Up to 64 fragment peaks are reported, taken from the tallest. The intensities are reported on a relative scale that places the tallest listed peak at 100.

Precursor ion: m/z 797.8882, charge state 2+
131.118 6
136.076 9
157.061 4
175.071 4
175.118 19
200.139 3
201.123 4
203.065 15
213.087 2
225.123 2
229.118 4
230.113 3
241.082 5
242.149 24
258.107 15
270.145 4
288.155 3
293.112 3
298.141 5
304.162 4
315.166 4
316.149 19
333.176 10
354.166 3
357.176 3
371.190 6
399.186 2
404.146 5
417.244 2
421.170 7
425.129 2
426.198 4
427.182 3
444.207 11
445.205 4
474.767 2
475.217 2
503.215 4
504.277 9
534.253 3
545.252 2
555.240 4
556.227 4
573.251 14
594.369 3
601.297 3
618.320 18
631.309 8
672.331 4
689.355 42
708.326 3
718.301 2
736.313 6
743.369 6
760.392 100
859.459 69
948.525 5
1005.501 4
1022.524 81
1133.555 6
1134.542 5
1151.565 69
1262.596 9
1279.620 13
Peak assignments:
* 175.12 = y1
* 304.16 = y2
* 417.24 = y3
* 504.28 = y4
* 618.32 = y5
* 689.36 = y6
* 760.39 = y7
* 859.46 = y8
* 1022.52 = y9
* 1151.57 = y10
* 1279.62 = y11
* 203.07 = b2
* 316.15 = b3
* 444.21 = b4
* 573.25 = b5
* 736.31 = b6
* 601.30 = y5-NH3
* 672.33 = y6-NH3
* 743.37 = y7-NH3
* 1005.50 = y9-NH3
* 1133.56 = y10-H2O
* 1134.54 = y10-NH3
* 1262.60 = y11-NH3
* 631.31 = y11-H2O²⁺
* 298.14 = b3-H2O
* 426.20 = b4-H2O
* 427.18 = b4-NH3
* 555.24 = b5-H2O
* 556.23 = b5-NH3
* 718.30 = b6-H2O
* 175.07 = a2
* 288.16 = a3
* 545.25 = a5
* 201.12 = internal-SL
* 229.12 = internal-DL
* 230.11 = internal-QE-CO
* 242.15 = internal-LQ
* 258.11 = internal-QE
* 293.11 = internal-EY
* 315.17 = internal-NSL
* 357.18 = internal-DLQ
* 371.19 = internal-LQE
* 421.17 = internal-QEY
* 534.25 = internal-LQEY
* 136.08 = immonium Y
Leading candidate: SDLQEYVAANSLER
Confidence in the match: 99%
Chemical formula: C67H107N19O26; Monoisotopic mass: 1593.7635 Da; Precursor mass error: -1.0 ppm; Bond coverage: 12 of 13; Precursor neutral mass: 1593.762 Da

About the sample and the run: The digestion used trypsin. For these measurements the instrument was Orbitrap Exploris 480 and fragmentation was done by HCD.